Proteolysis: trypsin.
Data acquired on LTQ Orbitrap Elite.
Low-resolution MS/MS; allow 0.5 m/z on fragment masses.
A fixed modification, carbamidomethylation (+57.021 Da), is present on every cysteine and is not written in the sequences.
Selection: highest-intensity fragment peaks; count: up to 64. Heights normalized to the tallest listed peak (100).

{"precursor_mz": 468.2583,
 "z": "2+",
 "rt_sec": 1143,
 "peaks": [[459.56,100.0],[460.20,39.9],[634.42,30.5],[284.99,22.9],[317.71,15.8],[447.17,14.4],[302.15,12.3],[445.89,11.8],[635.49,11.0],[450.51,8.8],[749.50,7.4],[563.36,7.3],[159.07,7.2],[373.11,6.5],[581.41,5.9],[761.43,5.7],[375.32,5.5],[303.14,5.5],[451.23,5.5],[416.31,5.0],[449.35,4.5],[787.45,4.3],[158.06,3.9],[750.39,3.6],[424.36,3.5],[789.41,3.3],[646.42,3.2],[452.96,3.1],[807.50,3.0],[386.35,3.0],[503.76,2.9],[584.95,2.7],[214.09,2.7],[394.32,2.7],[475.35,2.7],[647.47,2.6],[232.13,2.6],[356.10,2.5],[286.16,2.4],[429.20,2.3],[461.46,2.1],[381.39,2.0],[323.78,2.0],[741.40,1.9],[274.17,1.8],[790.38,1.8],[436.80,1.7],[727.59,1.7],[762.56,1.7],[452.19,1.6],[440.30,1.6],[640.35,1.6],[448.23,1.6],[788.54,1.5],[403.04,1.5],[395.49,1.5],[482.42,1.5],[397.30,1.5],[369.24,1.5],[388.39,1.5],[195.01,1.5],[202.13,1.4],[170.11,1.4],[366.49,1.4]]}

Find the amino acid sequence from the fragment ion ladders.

The precursor m/z of 468.2583 at charge 2+ translates to a neutral mass of 934.502 Da.

y ladder (C-terminus first), start = water + proton (19.018):
y(n) 416.31: +397.29 = residues left unassigned
y(n) 563.36: +147.05 = F
y(n) 634.42: +71.06 = A
y(n) 749.50: +115.08 = D
Gap from the last y ion to MH+: 186.01 = W

b series, N-terminal residue first, counted from a proton (1.007):
b2 302.15: +301.14 = a gap, perhaps D + W
b3 373.11: +70.96 = A
b(n) 789.41: +416.30 = residues left unassigned
End of the b ladder to MH+ - H2O: 128.09 = K/Q

Joining the ladders at b 789.41 and y 416.31: 269.20 = a gap, perhaps L/I + R

Partial sequence: WDAF{269.20}(K/Q).

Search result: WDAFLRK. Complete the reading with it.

- LR: calculated 269.185, observed 269.20
Peptide mass: 934.502 Da (calculated).

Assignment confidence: secure
Fragment assignments: 302.15 [b(2)]; 317.71 [y(5)^2+]; 373.11 [b(3)]; 375.32 [y(6)^2+]; 416.31 [y(3)]; 459.56 [prec-H2O^2+]; 460.20 [prec-NH3^2+]; 563.36 [y(4)]; 634.42 [y(5)]; 635.49 [y(5) M+1]; 749.50 [y(6)]; 750.39 [y(6) M+1]; 761.43 [a(6)]; 789.41 [b(6)]; 790.38 [b(6) M+1]